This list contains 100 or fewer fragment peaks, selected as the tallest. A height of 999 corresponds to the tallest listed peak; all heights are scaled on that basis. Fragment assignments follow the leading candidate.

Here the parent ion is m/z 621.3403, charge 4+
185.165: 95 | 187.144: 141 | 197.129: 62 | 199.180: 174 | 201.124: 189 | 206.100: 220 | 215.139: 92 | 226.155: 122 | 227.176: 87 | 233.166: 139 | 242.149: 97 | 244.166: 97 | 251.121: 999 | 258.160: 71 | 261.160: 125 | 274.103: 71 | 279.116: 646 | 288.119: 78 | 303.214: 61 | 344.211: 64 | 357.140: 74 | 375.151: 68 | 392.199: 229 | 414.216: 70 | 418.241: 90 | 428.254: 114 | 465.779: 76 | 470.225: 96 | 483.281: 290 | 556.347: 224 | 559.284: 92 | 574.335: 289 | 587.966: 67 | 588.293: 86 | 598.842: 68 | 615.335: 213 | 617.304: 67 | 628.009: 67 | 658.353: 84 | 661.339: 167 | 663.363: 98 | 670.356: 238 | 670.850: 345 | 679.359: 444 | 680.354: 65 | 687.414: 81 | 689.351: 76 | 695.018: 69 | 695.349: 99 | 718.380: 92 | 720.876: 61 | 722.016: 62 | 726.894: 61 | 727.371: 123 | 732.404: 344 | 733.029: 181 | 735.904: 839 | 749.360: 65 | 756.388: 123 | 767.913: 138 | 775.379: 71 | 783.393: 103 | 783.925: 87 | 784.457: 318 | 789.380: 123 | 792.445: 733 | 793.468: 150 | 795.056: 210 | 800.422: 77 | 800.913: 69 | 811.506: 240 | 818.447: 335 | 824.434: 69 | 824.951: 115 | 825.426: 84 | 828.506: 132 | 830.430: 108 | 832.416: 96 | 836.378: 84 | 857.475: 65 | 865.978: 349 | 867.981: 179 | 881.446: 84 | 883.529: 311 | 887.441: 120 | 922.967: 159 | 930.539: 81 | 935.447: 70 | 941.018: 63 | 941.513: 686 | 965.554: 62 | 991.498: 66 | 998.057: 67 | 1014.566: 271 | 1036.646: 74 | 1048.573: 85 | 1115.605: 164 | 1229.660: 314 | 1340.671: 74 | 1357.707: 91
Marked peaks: {"201.12": "b2", "303.21": "y2", "344.21": "y6(2+)", "418.24": "y3", "470.23": "b5-18", "574.34": "y5", "628.01": "y18(3+)", "687.41": "y6", "727.37": "b14(2+)", "732.40": "y14(2+)", "767.91": "y15(2+)", "818.45": "y16(2+)", "867.98": "y17(2+)", "941.51": "y18(2+)", "998.06": "y19(2+)", "1048.57": "y20(2+)"}
Interpretation: ISGETIFVTAPHEATAGIIGVN(deam)RK (very strong)
Modified residues: deamidation on N22
Elemental formula: C110H180N30O35
Mass error: +3.8 ppm
Cleavages seen: 13 of 23
Protein: Clathrin heavy chain 1 (CLTC, Q00610)

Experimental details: This one is from Homo sapiens. Digestion was done with trypsin. The spectra were recorded with HCD fragmentation.